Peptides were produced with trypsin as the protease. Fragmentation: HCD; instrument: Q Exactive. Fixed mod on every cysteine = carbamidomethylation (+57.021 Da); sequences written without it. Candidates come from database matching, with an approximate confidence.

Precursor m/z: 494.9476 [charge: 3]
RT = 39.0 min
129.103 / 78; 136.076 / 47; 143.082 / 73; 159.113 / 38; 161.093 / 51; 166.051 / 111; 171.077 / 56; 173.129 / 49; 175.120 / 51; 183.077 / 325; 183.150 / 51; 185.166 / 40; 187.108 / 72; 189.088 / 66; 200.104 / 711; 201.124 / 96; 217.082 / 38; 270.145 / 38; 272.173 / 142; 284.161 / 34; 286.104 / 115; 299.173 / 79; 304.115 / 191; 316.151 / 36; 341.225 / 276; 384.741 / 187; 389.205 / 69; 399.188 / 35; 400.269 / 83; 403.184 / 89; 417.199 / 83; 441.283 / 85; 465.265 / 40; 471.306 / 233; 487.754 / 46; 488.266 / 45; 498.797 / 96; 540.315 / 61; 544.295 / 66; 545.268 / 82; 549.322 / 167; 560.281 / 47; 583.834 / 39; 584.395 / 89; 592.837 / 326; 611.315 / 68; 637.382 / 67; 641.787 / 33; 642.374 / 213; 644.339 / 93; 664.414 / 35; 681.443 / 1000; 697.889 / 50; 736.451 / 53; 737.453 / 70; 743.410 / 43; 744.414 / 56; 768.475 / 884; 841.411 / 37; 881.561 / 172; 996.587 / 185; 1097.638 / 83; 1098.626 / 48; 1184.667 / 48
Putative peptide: AQVSTDISPIAKPR - 0.99
PTMs: none | Molecular formula: C64H111N19O21 | Calculated monoisotopic mass: 1481.8202 Da | Matched intensity: 82% | Bonds covered: 12 of 13 | Precursor neutral mass: 1481.821 Da
Annotated peaks: 159.113 int VS-CO, 161.093 int ST-CO, 171.077 int ST-H2O, 173.129 int IS-CO, 175.120 y1, 183.077 b2-NH3, 187.108 int VS, 189.088 int ST, 200.104 b2, 201.124 int IS, 217.082 int TD, 272.173 y2, 286.104 int STD-H2O, 299.173 b3, 304.115 int STD, 316.151 int DIS, 341.225 y6++, 384.741 y7++, 400.269 y3, 403.184 int VSTD, 417.199 int STDI, 441.283 y8++, 471.306 y4, 498.797 y9++, 540.315 y10-H2O++, 549.322 y10++, 583.834 y11-H2O++, 584.395 y5, 592.837 y11++, 642.374 y12++, 664.414 y6-NH3, 681.443 y6, 697.889 y13-NH3++, 768.475 y7, 881.561 y8, 996.587 y9, 1097.638 y10, 1184.667 y11